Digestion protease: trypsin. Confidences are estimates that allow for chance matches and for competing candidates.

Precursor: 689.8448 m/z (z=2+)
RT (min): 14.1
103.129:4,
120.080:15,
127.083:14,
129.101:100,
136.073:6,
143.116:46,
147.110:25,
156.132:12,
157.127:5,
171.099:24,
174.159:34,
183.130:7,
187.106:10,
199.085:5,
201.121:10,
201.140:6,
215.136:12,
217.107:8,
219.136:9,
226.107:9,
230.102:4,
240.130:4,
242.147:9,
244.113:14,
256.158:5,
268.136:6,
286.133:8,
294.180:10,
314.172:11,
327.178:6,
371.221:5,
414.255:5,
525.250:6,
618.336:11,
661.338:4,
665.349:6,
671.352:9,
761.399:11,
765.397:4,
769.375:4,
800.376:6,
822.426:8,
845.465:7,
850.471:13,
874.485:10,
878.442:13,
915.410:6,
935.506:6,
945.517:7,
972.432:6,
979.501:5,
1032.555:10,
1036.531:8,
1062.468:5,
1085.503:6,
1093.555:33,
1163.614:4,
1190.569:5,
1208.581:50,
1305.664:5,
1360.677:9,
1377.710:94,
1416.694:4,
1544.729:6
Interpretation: GIDGGEGKEELFK
Confidence: 99%
Close rivals: none
Mods: none
Formula: C60H95N15O22
Theoretical neutral mass: 1377.6776 Da
Error: -1.9 ppm
Matched intensity: 40%
Bonds covered: 10 of 12
Specificity: one end was not made by the enzyme
Residues whose order the peaks leave open: G7-K8
Peak annotations:
mz,ion
147.110,y_1
294.180,y_2
665.349,y_5
850.471,y_7
979.501,y_8
1036.531,y_9
1093.555,y_10
1208.581,y_11
661.338,y_12++
972.432,b_10
1085.503,b_11
129.101,y_1-H2O
1190.569,y_11-H2O
143.116,a_2
120.080,imm(F)